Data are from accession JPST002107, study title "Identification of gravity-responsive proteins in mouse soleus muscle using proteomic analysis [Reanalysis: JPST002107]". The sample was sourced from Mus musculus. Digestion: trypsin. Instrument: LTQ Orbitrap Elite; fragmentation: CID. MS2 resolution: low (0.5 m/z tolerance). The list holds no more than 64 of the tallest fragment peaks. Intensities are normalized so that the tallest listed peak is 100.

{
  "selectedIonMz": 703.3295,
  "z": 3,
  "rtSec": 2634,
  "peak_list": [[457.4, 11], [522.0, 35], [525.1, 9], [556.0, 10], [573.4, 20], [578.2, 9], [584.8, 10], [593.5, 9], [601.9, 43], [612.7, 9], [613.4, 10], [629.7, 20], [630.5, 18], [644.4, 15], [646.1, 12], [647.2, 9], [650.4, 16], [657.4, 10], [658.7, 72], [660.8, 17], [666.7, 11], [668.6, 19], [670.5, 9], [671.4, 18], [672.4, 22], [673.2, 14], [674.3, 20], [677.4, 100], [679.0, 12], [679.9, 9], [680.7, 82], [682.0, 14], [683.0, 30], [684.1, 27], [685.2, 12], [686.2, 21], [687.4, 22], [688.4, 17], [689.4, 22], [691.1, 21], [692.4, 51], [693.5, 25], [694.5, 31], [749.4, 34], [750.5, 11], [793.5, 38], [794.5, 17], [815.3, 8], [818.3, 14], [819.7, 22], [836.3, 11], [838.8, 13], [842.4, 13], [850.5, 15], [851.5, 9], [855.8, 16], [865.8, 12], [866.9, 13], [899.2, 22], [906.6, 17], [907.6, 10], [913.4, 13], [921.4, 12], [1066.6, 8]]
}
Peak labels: b7²⁺ at 457.4, b8²⁺ at 522.0, b9²⁺ at 601.9, b10²⁺ at 658.7, y6 at 692.4, y6 isotope at 693.5, y7 at 793.5, y7 isotope at 794.5, y14²⁺ at 836.3, b6 at 842.4, y8 at 906.6, y8 isotope at 907.6, b7 at 913.4, y9 at 1066.6
Call: KH[Carbamidomethyl]NNC[Carbamidomethyl]MAEC[Carbamidomethyl]LTPTIYAK
Match confidence: 15%
Next best: K[Carbamidomethyl]HNNC[Carbamidomethyl]MAEC[Carbamidomethyl]LTPTIYAK 10%; [Carbamidomethyl]-KHNNC[Carbamidomethyl]MAEC[Carbamidomethyl]LTPTIYAK 10%; other 65%
The fragments leave the site open.
Neutral mass: 2106.967 Da